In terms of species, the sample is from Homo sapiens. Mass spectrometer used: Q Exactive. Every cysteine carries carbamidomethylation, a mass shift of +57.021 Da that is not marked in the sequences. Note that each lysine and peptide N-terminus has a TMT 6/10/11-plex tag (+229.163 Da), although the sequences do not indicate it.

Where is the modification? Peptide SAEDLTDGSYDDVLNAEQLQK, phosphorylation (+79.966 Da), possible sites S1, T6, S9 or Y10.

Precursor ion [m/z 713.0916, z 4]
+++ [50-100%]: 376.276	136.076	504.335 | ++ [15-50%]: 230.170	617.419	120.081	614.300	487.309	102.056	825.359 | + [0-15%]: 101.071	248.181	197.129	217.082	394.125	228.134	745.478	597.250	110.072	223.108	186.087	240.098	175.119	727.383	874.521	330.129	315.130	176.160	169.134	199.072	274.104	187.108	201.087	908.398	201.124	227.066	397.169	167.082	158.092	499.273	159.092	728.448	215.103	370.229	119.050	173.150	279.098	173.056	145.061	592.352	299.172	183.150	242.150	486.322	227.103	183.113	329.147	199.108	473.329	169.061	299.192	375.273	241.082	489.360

Judged by b1 at 397.169, b3 at 597.250 and b5 at 825.359, the fit is to S1 and not to T6. Putting the modification on S1 matches b1 at 397.169, b3 at 597.250 and b5 at 825.359; putting it on S9 does not. S1, not Y10, is consistent with b1 at 397.169, b3 at 597.250 and b5 at 825.359. Modification site S1, peptide S[+79.9663]AEDLTDGSYDDVLNAEQLQK.

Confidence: 99%
Fragment matches: 101.071 (Imm-Q), 102.056 (Imm-E), 136.076 (Imm-Y), 145.061 (int(GS)), 158.092 (int(NA-CO)), 173.056 (int(DG)), 186.087 (int(NA)), 187.108 (int(DV-CO)), 199.072 (int(TD-H2O)), 201.087 (int(AE)), 215.103 (int(DV)), 217.082 (int(TD)), 228.134 (int(LN)), 230.170 (intact tag), 242.150 (int(QL)), 274.104 (int(TDG)), 279.098 (int(YD)), 299.172 (int(LNA)), 315.130 (int(NAE)), 329.147 (int(AEQ)), 330.129 (int(DDV)), 370.229 (b2-H3PO4), 376.276 (y1), 394.125 (int(YDD)), 397.169 (b1), 486.322 (y2-H2O), 487.309 (y2-NH3), 499.273 (b3-H3PO4), 504.335 (y2), 597.250 (b3), 614.300 (b4-H3PO4), 617.419 (y3), 727.383 (b5-H3PO4), 728.448 (y4-NH3), 745.478 (y4), 825.359 (b5), 874.521 (y5), 908.398 (b6-H2O)